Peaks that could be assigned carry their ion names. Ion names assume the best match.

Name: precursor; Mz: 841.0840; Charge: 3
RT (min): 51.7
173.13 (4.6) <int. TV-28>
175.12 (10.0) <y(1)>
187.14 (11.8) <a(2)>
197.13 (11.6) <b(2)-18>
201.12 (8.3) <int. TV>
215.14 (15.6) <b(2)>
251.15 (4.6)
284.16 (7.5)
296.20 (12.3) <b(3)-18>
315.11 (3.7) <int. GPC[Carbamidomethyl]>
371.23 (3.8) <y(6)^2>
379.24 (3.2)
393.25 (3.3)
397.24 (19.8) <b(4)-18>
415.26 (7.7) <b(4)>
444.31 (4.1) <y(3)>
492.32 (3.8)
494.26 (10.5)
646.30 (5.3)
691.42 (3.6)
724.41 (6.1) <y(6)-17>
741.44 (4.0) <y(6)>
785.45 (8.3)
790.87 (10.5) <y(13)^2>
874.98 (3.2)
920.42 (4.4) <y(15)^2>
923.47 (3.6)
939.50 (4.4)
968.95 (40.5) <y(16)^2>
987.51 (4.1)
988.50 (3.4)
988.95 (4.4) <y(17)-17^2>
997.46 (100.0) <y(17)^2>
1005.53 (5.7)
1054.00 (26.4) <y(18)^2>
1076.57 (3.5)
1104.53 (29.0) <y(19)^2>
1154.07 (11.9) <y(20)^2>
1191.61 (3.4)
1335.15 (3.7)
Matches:
  LTVTIGPC[Carbamidomethyl]VC[Carbamidomethyl]AGC[Carbamidomethyl]YEVPAELRR (probable)
PTMs: carbamidomethylation on C8, carbamidomethylation on C10 and carbamidomethylation on C13
Cleavages seen: 10 of 21
Taxon: Frankia alni

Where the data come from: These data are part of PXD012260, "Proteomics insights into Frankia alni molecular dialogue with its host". organism=Frankia alni ACN14a. Protease for the digest: trypsin. Acquisition was done on Q Exactive.